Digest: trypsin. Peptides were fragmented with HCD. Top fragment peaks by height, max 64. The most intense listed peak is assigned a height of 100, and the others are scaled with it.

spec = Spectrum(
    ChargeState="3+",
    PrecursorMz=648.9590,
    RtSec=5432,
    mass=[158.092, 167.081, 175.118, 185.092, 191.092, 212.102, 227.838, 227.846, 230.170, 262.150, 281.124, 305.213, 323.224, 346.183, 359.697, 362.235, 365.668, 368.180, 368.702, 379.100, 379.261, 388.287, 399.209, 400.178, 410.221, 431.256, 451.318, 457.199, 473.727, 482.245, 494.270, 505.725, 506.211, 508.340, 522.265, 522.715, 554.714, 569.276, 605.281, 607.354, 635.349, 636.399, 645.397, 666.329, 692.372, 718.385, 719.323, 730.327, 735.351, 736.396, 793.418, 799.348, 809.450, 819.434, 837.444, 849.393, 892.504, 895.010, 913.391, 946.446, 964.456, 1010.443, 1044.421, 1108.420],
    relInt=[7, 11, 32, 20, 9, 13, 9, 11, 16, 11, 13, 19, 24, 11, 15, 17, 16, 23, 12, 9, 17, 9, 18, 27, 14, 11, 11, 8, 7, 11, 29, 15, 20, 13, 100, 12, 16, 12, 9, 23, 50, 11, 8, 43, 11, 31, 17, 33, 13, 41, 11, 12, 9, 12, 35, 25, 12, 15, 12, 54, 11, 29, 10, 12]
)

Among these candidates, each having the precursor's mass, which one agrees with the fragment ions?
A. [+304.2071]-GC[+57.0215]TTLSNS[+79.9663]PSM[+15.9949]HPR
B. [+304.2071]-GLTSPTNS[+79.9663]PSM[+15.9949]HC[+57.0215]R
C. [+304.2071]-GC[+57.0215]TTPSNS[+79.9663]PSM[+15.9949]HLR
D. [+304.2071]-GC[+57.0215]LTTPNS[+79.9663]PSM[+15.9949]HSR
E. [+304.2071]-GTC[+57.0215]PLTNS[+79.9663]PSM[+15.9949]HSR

The peptide is [+304.2071]-GC[+57.0215]LTTPNS[+79.9663]PSM[+15.9949]HSR (D).

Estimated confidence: 0.99
Assigned peaks: b2 (522.27), b3 (635.35), y6-CH4SO (666.33), b4 (736.40), b5 (837.44), y6 (730.33), y1 (175.12), b4-H2O (718.39), y9-H3PO4 (1010.44), a2 (494.27), y7-H3PO4++ (400.18), a3 (607.35), internal-PS (185.09), cleaved tag (305.21), y3 (399.21), b1 (362.24), y6++ (365.67), y9++ (554.71), y9-H3PO4++ (505.73), internal-PN (212.10), y5-CH4SO (569.28), y9-CH4SO++ (522.72), b5-H2O (819.43), y7-H3PO4 (799.35), y9 (1108.42), y8-H3PO4 (913.39), y2 (262.15), internal-PS-H2O (167.08), y4-CH4SO (482.25), y9-CH4SO (1044.42), a5 (809.45), internal-PNS[+79.9663] (379.10), y8-H3PO4++ (457.20), y1-NH3 (158.09)